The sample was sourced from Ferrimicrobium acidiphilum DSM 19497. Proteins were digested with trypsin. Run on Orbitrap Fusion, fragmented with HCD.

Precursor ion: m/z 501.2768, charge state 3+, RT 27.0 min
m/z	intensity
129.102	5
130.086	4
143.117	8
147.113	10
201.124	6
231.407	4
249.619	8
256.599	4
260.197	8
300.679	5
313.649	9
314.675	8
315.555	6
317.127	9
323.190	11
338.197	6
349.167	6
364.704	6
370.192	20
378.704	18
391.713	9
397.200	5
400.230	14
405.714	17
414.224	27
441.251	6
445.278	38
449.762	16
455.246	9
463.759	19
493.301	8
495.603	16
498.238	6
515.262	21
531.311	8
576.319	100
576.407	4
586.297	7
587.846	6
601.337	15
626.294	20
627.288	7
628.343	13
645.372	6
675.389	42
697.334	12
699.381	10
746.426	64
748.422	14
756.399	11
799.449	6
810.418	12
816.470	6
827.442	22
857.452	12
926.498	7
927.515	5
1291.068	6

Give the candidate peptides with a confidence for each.
  KRDDLQAVMGQLK (very high, 99%)

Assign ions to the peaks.
y1-H2O+: 129.102
y1-NH3+: 130.086
y1+: 147.113
b4-NH3++: 249.619
y2+: 260.197
b5++: 314.675
internal MGQ: 317.127
y6++: 338.197
b6-NH3++: 370.192
b6++: 378.704
b3+: 400.230
b7-NH3++: 405.714
b7++: 414.224
y4+: 445.278
b8-NH3++: 455.246
b8++: 463.759
precursor-NH3+++: 495.603
b4-NH3+: 498.238
b4+: 515.262
y5+: 576.319
b5+: 628.343
y6+: 675.389
y7+: 746.426
b6+: 756.399
a7+: 799.449
b7-NH3+: 810.418
b7+: 827.442
y8-NH3+: 857.452
b8+: 926.498

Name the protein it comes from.
Nucleotide-binding protein FEAC_04310 (FEAC_04310, A0A0D8FYQ6), residues 137 to 149.

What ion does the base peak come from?
The peak at m/z 576.319 is assigned to y5+, which represents the last 5 residues (MGQLK), charge 1+.